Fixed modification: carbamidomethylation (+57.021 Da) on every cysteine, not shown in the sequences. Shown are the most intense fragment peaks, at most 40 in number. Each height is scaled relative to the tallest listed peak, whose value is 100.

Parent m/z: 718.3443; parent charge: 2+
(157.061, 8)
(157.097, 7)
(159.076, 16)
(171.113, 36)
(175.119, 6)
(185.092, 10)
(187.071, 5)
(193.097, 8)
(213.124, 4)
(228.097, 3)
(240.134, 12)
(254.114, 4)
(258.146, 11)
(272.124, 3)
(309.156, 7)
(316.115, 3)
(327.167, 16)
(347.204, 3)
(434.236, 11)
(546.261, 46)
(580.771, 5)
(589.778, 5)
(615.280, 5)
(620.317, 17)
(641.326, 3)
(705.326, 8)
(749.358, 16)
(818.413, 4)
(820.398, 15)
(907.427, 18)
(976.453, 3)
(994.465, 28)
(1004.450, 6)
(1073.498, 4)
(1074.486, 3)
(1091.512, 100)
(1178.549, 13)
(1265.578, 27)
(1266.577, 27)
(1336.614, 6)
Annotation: {"y1 +R": 175.12, "y3 +AT": 347.20, "y4 +S": 434.24, "y5 +W": 620.32, "y6 +E": 749.36, "y7 +A": 820.40, "y8 +S": 907.43, "y9 +S": 994.47, "y10 +P": 1091.51, "y10++": 546.26, "y11 +S": 1178.55, "y11++": 589.78, "y12 +S": 1265.58, "y13 +A": 1336.61, "b2 +VA": 171.11, "b3 +S": 258.15, "y9-H2O": 976.45, "y10-H2O": 1073.50, "y10-NH3": 1074.49, "y11-H2O++": 580.77, "b3-H2O": 240.13, "b4-H2O": 327.17, "internal SP-CO": 157.10, "internal AS": 159.08, "internal SP": 185.09, "internal SSP-H2O": 254.11, "internal SSP": 272.12, "y12 iso1": 1266.58}
Assignment: VASSPSSAEWSATR - 99%
Modified residues: none
Molecular formula: C60H94N18O23
Monoisotopic mass: 1434.6739 Da
Protein's organism: Ramazzottius varieornatus
Observed mass: 1434.674 Da
Order not fixed by the main ion series: A12-T13

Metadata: The study's record names Ramazzottius varieornatus and Hypsibius exemplaris. Sample conditions: material: storage cells; treatment: starved 48 h. Cleavage enzyme: trypsin. The instrument in this experiment was Orbitrap Exploris 480; ions were fragmented by HCD.